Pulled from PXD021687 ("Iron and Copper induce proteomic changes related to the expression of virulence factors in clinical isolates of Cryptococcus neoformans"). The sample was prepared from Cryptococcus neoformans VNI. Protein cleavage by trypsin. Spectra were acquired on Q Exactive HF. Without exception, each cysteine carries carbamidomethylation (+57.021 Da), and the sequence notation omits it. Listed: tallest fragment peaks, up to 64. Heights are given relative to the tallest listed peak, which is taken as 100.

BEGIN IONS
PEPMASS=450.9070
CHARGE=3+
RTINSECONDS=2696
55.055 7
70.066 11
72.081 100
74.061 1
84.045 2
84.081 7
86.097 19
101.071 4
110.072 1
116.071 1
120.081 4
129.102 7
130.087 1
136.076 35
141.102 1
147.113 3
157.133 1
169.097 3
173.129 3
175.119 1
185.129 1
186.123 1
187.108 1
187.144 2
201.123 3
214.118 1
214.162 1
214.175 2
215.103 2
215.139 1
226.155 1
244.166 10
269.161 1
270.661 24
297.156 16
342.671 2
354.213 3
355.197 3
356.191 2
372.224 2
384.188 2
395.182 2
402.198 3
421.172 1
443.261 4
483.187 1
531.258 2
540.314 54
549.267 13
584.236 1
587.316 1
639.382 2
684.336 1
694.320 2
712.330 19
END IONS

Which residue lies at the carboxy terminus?
Residue: lysine (K).

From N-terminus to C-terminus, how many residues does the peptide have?
Residue count: 12.

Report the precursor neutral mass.
1349.699 Da = 3 × (m/z − 1.00728).

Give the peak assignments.
y1 at 147.113, y1²⁺ at 74.061, y2 at 244.166, y3 at 372.224, y4 at 443.261, y5 at 540.314, y5²⁺ at 270.661, y6 at 639.382, b4 at 402.198, b5 at 549.267, b6 at 712.330, y1-H2O at 129.102, y1-NH3 at 130.087, y2-H2O at 226.155, y3-H2O at 354.213, y3-NH3 at 355.197, b3-H2O at 269.161, b4-H2O at 384.188, b5-H2O at 531.258, b6-H2O at 694.320, a6 at 684.336, PA-CO internal at 141.102, PA internal at 169.097, PAQ internal at 297.156, TGDF internal at 421.172, GDFY internal at 483.187, P immonium at 70.066, V immonium at 72.081, Q-NH3 immonium at 84.045, K-NH3 immonium at 84.081, Q immonium at 101.071, F immonium at 120.081, Y immonium at 136.076

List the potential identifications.
KTGDFYVPAQPK - 0.98

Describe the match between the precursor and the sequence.
Calc. m/z 450.9066, error +0.9 ppm.

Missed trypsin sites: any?
1, on the C-terminal side of K1.